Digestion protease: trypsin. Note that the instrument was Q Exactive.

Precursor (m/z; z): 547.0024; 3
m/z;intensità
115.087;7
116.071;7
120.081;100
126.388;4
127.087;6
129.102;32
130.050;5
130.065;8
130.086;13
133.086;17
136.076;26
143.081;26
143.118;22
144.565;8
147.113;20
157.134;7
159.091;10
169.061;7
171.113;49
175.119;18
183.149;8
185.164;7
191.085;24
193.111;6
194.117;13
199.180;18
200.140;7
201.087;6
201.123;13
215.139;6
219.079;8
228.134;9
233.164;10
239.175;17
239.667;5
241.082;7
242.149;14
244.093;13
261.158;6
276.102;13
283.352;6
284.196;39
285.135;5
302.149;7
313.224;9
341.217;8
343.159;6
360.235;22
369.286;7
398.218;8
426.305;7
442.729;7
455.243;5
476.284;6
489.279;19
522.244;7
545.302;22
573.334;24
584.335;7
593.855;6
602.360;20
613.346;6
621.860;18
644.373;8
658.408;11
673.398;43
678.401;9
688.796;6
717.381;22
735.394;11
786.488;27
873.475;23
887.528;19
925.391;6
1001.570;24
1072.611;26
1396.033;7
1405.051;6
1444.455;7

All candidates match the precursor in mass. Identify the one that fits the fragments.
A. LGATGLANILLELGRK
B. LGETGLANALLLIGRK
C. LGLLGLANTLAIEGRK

C

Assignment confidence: confident, 99%
Peak assignments:
171.113	b2
673.398	y6
284.196	b3
129.102	y1-H2O
786.488	y7
1072.611	y10
1001.570	y9
360.235	y3
143.118	a2
147.113	y1
602.360	y5
489.279	y4
887.528	y8
621.860	y12++
242.149	int. GLA
130.086	y1-NH3
678.401	y13++
341.217	int. GLLG
613.346	y12-NH3++